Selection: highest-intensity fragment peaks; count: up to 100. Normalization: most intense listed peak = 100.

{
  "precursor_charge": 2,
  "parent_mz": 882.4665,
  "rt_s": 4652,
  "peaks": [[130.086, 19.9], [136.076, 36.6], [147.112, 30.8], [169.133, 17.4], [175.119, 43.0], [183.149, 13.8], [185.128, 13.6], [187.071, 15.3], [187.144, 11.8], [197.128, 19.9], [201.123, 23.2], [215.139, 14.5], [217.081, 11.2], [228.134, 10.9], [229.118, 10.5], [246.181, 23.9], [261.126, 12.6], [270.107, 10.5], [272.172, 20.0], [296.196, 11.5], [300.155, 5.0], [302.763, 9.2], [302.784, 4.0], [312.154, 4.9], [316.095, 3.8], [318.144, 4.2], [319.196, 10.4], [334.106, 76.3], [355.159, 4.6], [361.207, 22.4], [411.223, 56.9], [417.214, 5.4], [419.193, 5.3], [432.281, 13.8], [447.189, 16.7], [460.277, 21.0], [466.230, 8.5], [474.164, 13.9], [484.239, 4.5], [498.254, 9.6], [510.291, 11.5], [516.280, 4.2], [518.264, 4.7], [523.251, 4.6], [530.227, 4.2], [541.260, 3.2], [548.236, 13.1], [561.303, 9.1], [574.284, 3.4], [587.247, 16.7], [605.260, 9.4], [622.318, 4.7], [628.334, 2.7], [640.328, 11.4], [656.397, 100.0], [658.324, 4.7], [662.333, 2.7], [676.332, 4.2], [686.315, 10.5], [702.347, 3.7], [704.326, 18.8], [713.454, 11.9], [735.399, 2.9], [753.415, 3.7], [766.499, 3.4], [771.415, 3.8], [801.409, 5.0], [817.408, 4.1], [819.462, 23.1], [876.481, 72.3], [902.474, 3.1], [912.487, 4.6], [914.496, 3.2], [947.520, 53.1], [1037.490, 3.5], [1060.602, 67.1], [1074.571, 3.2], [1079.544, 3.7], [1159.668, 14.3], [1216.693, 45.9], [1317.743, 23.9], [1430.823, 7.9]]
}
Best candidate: DAM(+15.99)LTGVLAGYPVVDVK (confident)
Modified residues: oxidation on M3
Elemental formula: C79H130N18O25S
Mass error: +0.5 ppm
Backbone bonds with an ion: 14 of 16
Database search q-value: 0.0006
Order not fixed by the main ion series: D1-A2, P12-V13
Matched peaks: 130.086: y1-NH3, 136.076: immonium Y, 147.112: y1, 169.133: PV-CO internal, 185.128: LA internal, 187.071: b2, 187.144: LT-CO internal, 197.128: PV internal, 215.139: LT internal, 246.181: y2, 261.126: M(+15.99)L internal, 270.107: b3-CH4SO, 296.196: PVV internal, 316.095: b3-H2O, 318.144: GYP internal, 334.106: b3, 361.207: y3, 411.223: PVVD internal, 417.214: GYPV internal, 419.193: a4, 447.189: b4, 460.277: y4, 484.239: b5-CH4SO, 510.291: PVVDV internal, 530.227: b5-H2O, 541.260: b6-CH4SO, 548.236: b5, 587.247: b6-H2O, 605.260: b6, 640.328: b7-CH4SO, 656.397: y6, 676.332: a7, 686.315: b7-H2O, 704.326: b7, 753.415: b8-CH4SO, 817.408: b8, 819.462: y7, 876.481: y8, 947.520: y9, 1060.602: y10, 1159.668: y11, 1216.693: y12, 1317.743: y13, 1430.823: y14

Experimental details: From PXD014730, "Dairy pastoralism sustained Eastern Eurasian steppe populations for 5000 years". Recorded for this sample: organism: Homo sapiens (ancient); material: dental calculus; extract: demineralized, SP3 protein extraction. Digestion enzyme: trypsin. The spectra were recorded on Q Exactive.